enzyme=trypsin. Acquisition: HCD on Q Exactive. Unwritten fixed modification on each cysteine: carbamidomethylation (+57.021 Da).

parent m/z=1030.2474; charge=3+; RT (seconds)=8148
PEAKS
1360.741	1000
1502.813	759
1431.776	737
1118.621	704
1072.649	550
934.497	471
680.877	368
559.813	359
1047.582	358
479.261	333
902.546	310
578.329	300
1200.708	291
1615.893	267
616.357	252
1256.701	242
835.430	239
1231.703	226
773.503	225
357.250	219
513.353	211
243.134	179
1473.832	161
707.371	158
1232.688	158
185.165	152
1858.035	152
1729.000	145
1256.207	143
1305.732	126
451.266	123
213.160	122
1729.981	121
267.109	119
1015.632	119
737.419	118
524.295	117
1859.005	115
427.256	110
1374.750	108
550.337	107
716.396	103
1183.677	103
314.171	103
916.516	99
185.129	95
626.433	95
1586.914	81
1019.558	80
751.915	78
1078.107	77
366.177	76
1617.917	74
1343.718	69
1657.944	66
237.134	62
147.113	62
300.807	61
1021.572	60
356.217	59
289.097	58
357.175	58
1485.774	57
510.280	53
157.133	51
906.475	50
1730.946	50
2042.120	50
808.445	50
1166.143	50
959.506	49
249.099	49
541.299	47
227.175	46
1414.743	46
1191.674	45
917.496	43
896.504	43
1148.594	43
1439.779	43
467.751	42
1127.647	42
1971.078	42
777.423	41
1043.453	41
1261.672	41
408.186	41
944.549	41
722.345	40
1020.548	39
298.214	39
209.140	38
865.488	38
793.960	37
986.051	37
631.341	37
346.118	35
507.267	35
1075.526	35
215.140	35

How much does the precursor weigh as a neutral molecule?
A neutral mass of 3087.720 Da follows from (m/z − 1.00728) × 3.

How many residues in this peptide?
The peptide has 27 residues.

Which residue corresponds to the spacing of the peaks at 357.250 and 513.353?
They sit 156.103 apart, and that matches arginine (R) (residue mass 156.101).

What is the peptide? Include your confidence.
VIEHVEQVLAIELLAACQGIEFLRPLK (99%)

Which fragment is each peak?
147.113 -> y1; 357.250 -> y3; 513.353 -> y4; 626.433 -> y5; 773.503 -> y6; 902.546 -> y7; 1015.632 -> y8; 1072.649 -> y9; 1200.708 -> y10; 1431.776 -> y12; 716.396 -> y12++; 1502.813 -> y13; 751.915 -> y13++; 1615.893 -> y14; 808.445 -> y14++; 1858.035 -> y16; 986.051 -> y17++; 2042.120 -> y18; 1021.572 -> y18++; 1078.107 -> y19++; 1127.647 -> y20++; 1191.674 -> y21++; 1256.207 -> y22++; 1305.732 -> y23++; 916.516 -> y24+++; 213.160 -> b2; 479.261 -> b4; 578.329 -> b5; 707.371 -> b6; 835.430 -> b7; 934.497 -> b8; 467.751 -> b8++; 1047.582 -> b9; 524.295 -> b9++; 1118.621 -> b10; 559.813 -> b10++; 1231.703 -> b11; 616.357 -> b11++; 1360.741 -> b12; 680.877 -> b12++; 1473.832 -> b13; 737.419 -> b13++; 1586.914 -> b14; 793.960 -> b14++; 1657.944 -> b15; 1729.000 -> b16; 1183.677 -> y10-NH3; 1414.743 -> y12-NH3; 1485.774 -> y13-NH3; 1343.718 -> b12-NH3; 185.165 -> a2; 451.266 -> a4; 550.337 -> a5; 157.133 -> LA-CO internal; 185.129 -> LA internal; 209.140 -> HV-CO internal; 215.140 -> IE-CO internal; 227.175 -> LL internal; 237.134 -> HV internal; 243.134 -> IE internal; 249.099 -> EH-H2O internal; 267.109 -> EH internal; 289.097 -> CQ internal; 298.214 -> LAI internal; 314.171 -> AIE internal; 346.118 -> CQG internal; 356.217 -> IEL internal; 357.175 -> VEQ internal; 366.177 -> EHV internal; 427.256 -> LAIE internal; 1256.701 -> y22++ isotope